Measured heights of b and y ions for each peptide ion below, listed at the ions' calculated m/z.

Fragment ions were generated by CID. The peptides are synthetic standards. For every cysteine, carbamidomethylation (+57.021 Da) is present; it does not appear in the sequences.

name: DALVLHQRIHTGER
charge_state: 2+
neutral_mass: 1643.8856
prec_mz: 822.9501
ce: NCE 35
productMz: [300.155, 399.224, 462.231, 512.308, 567.300, 592.338, 599.290, 623.842, 642.862, 649.367, 673.376, 712.374, 729.918, 735.894, 765.437, 777.425, 933.526, 996.533, 1046.611, 1183.669, 1341.739, 1470.781]
ab: [50, 40, 30, 20, 30, 20, 60, 30, 30, 50, 20, 70, 30, 70, 999, 40, 50, 10, 30, 50, 10, 120]
assignment: ["b3", "b4", "y4", "b5", "y9(2+)", "b10(2+)", "y5", "y10(2+)", "b11(2+)", "b6", "y11(2+)", "y6", "y12(2+)", "b13(2+)", "y13(2+)", "b7", "b8", "y8", "b9", "b10", "b12", "b13"]

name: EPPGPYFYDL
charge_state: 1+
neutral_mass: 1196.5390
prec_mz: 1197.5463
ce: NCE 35
productMz: [557.261, 641.293, 788.361, 817.377, 874.398, 951.425, 971.451, 1066.452, 1068.504]
ab: [10, 20, 40, 140, 20, 90, 999, 40, 30]
assignment: ["y4", "b6", "b7", "y6", "y7", "b8", "y8", "b9", "y9"]

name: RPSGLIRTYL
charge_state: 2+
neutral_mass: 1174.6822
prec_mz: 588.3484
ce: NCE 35
productMz: [254.161, 295.165, 390.746, 418.255, 441.269, 510.298, 511.299, 522.801, 552.314, 624.383, 665.398, 835.504, 922.536, 1019.588]
ab: [77, 77, 500, 77, 230, 192, 192, 538, 38, 230, 38, 115, 192, 999]
assignment: ["b2", "y2", "b7(2+)", "y7(2+)", "b8(2+)", "y9(2+)", "b5", "b9(2+)", "y4", "b6", "y5", "y7", "y8", "y9"]

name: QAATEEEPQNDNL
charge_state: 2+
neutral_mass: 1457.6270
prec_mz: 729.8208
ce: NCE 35
productMz: [246.145, 271.140, 361.172, 372.188, 475.215, 501.230, 603.273, 630.273, 700.326, 759.316, 829.369, 958.411, 984.427, 1087.454, 1098.470, 1188.501, 1213.497]
ab: [39, 26, 13, 39, 39, 117, 26, 156, 999, 856, 182, 91, 104, 26, 52, 26, 52]
assignment: ["y2", "b3", "y3", "b4", "y4", "b5", "y5", "b6", "y6", "b7", "y7", "y8", "b9", "y9", "b10", "y10", "b11"]

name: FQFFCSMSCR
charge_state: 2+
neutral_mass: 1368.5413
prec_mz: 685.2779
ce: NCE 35
productMz: [276.134, 335.150, 422.182, 423.203, 547.714, 553.222, 570.271, 611.744, 640.254, 730.302, 800.285, 817.334, 947.353, 948.374, 1035.406, 1094.422, 1195.437, 1222.480]
ab: [310, 40, 150, 200, 60, 110, 90, 40, 250, 70, 400, 30, 470, 180, 20, 999, 20, 10]
assignment: ["b2", "y2", "y3", "b3", "y8(2+)", "y4", "b4", "y9(2+)", "y5", "b5", "y6", "b6", "y7", "b7", "b8", "y8", "b9", "y9"]

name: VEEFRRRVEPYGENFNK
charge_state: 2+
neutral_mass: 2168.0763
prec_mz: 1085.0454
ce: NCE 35
productMz: [505.229, 522.267, 601.325, 661.330, 708.331, 759.894, 817.432, 824.416, 832.934, 871.394, 881.437, 906.469, 954.971, 968.447, 970.990, 973.533, 1011.993, 1072.601, 1196.558, 1201.644, 1352.659, 1508.760]
ab: [14, 29, 14, 43, 29, 43, 71, 257, 100, 14, 143, 300, 114, 285, 428, 57, 999, 14, 43, 157, 71, 29]
assignment: ["b4", "y4", "b9(2+)", "b5", "y6", "b12(2+)", "b6", "b13(2+)", "y13(2+)", "y7", "b14(2+)", "y14(2+)", "b15(2+)", "y8", "y15(2+)", "b7", "b16(2+)", "b8", "y10", "b9", "y11", "y12"]

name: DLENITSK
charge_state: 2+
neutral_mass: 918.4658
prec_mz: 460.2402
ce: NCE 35
productMz: [147.113, 229.118, 234.145, 335.193, 346.185, 358.161, 402.727, 448.277, 472.204, 562.320, 585.288, 686.336, 691.362, 773.368]
ab: [10, 430, 120, 250, 20, 110, 50, 70, 30, 410, 120, 80, 999, 20]
assignment: ["y1", "b2", "y2", "y3", "y6(2+)", "b3", "y7(2+)", "y4", "b4", "y5", "b5", "b6", "y6", "b7"]

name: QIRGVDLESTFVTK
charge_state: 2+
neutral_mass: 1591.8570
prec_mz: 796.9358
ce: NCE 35
productMz: [242.150, 248.160, 347.229, 391.730, 398.251, 455.272, 456.251, 462.755, 494.297, 499.767, 520.269, 550.291, 554.341, 595.345, 598.314, 623.825, 669.368, 673.359, 676.364, 682.377, 723.883, 732.906, 782.452, 811.420, 911.495, 924.504, 998.527, 1039.531, 1099.574, 1138.599, 1195.620, 1246.643, 1345.711, 1351.722, 1446.759, 1464.806]
ab: [22, 163, 163, 33, 54, 22, 87, 33, 152, 65, 33, 54, 76, 109, 33, 109, 999, 76, 65, 337, 195, 195, 130, 54, 369, 901, 98, 130, 195, 22, 141, 402, 706, 22, 206, 43]
assignment: ["b2", "y2", "y3", "b7(2+)", "b3", "b4", "b8(2+)", "y8(2+)", "y4", "b9(2+)", "y9(2+)", "b10(2+)", "b5", "y5", "y11(2+)", "b11(2+)", "b6", "b12(2+)", "y12(2+)", "y6", "b13(2+)", "y13(2+)", "b7", "y7", "b8", "y8", "b9", "y9", "b10", "y10", "y11", "b11", "b12", "y12", "b13", "y13"]